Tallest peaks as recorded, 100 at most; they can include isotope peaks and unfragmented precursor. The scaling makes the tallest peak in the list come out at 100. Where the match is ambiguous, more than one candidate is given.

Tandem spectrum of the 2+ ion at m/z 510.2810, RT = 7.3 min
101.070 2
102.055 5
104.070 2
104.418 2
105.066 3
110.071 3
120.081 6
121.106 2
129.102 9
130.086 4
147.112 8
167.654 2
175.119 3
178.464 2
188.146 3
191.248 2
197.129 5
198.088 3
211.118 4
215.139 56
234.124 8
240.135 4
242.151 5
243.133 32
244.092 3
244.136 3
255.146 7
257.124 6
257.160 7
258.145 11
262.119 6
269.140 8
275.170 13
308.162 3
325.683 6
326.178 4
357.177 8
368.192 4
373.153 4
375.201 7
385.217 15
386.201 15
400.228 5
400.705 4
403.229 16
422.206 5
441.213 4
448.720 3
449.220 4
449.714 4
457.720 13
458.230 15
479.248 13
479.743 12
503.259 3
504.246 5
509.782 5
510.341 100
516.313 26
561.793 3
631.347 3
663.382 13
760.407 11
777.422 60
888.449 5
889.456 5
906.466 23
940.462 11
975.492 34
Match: LENFIQQK (0.99)
Elemental formula: C46H74N12O14
Precursor error: +2.6 ppm
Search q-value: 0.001
Assignments: {"101.07": "immonium Q", "102.06": "immonium E", "120.08": "immonium F", "129.10": "y1-H2O", "130.09": "y1-NH3", "147.11": "y1", "215.14": "a2", "234.12": "internal NF-CO", "242.15": "internal IQ", "243.13": "b2", "244.09": "internal EN", "244.14": "b2 isotope", "257.12": "internal QQ", "257.16": "y2-H2O", "258.15": "y2-NH3", "262.12": "internal NF", "275.17": "y2", "357.18": "b3", "375.20": "internal NFI", "385.22": "y3-H2O", "386.20": "y3-NH3", "403.23": "y3", "503.26": "internal NFIQ", "504.25": "b4", "516.31": "y4", "663.38": "y5", "777.42": "y6", "888.45": "y7-H2O", "889.46": "y7-H2O isotope", "906.47": "y7"}

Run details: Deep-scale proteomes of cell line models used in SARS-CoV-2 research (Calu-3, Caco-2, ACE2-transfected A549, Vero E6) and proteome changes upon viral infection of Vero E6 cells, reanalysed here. The digesting enzyme was trypsin. The mass spectrometer was Orbitrap Fusion Lumos.